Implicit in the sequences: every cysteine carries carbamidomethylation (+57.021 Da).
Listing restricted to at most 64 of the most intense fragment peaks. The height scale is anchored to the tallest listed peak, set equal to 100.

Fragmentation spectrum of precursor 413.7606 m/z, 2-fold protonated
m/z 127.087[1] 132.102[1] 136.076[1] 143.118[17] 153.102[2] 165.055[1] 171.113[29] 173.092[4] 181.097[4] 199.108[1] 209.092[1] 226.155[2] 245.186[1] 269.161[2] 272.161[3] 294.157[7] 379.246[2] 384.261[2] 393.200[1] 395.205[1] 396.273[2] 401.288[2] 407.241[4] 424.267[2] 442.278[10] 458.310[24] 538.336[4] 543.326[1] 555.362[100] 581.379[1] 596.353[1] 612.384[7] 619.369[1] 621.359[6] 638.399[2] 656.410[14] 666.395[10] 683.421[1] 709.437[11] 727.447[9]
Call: VATPGRLL (75%); else VATPGRLI (25%)
Observed mass: 825.507 Da
Interpreted peaks, taking the likeliest candidate:
m/z 127.087[1](?) 132.102[1](y1) 136.076[1](?) 143.118[17](a2) 153.102[2](b2-H2O) 165.055[1](?) 171.113[29](b2) 173.092[4](AT internal) 181.097[4](TP-H2O internal) 199.108[1](TP internal) 209.092[1](?) 226.155[2](?) 245.186[1](y2) 269.161[2](?) 272.161[3](b3) 294.157[7](?) 379.246[2](?) 384.261[2](y3-NH3) 393.200[1](?) 395.205[1](?) 396.273[2](?) 401.288[2](y3) 407.241[4](?) 424.267[2](PGRL internal) 442.278[10](?) 458.310[24](y4) 538.336[4](y5-NH3) 543.326[1](?) 555.362[100](y5) 581.379[1](?) 596.353[1](?) 612.384[7](?) 619.369[1](?) 621.359[6](?) 638.399[2](y6-H2O) 656.410[14](y6) 666.395[10](?) 683.421[1](?) 709.437[11](y7-H2O) 727.447[9](y7)

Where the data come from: Derived from Caenorhabditis elegans. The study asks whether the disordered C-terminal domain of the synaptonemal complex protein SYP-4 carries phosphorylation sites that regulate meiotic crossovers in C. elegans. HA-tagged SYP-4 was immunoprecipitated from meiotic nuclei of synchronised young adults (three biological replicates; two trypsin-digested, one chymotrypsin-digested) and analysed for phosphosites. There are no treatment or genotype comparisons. Conditions of this sample: strain: syp-4::ha(ie29); gfp::cosa-1(meIs8); genotype: HA-tagged SYP-4, GFP-tagged COSA-1; material: meiotic nuclei from germline; time: young adult (48 hours after L1); medium: peptone-enriched nematode growth medium with E. coli OP50; treatment: bait: anti-HA antibody (SYP-4::HA); extract: anti-HA immunoprecipitation, in-gel digestion. The digestion used chymotrypsin.